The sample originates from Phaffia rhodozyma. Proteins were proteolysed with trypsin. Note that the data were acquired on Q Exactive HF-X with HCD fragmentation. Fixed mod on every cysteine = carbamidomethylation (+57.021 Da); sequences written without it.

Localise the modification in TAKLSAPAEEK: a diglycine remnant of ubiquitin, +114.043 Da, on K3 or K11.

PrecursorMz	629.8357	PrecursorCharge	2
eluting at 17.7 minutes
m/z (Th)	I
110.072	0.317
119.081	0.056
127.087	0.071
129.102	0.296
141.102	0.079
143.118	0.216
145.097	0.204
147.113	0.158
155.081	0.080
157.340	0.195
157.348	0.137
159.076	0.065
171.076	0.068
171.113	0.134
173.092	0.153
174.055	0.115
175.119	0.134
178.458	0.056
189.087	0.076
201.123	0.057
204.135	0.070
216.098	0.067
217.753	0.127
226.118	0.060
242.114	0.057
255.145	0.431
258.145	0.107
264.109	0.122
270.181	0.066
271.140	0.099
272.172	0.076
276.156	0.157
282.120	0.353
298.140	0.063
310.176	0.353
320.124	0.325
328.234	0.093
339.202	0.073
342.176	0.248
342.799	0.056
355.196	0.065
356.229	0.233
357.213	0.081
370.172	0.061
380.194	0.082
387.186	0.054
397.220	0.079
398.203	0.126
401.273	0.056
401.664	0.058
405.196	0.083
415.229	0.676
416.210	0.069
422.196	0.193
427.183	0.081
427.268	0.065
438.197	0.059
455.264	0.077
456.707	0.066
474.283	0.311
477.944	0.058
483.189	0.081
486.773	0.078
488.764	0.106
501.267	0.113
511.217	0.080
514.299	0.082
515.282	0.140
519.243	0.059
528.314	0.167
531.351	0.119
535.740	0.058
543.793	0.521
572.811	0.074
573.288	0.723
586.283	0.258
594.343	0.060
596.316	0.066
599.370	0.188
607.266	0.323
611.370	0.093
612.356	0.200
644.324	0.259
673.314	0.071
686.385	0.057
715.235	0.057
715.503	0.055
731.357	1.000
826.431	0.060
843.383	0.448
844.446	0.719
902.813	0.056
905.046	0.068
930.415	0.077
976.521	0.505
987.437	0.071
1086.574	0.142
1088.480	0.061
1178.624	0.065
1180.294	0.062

Checked against y5 at 573.288, y7 at 731.357 and y8 at 844.446: K3 fits, no fit for K11. The modification sits at K3, so the peptide is TAK[GG]LSAPAEEK.

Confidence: confident, 99%
Assignments: 147.113: y1, 276.156: y2, 405.196: y3, 573.288: y5, 644.324: y6, 731.357: y7, 844.446: y8, 1086.574: y9, 543.793: y9++, 173.092: b2, 415.229: b3, 528.314: b4, 686.385: b6, 129.102: y1-H2O, 258.145: y2-H2O, 387.186: y3-H2O, 826.431: y8-H2O, 155.081: b2-H2O, 397.220: b3-H2O, 398.203: b3-NH3, 145.097: a2, 298.140: int PAE, 427.183: int PAEE, 427.268: int AK[GG]L, 514.299: int AK[GG]LS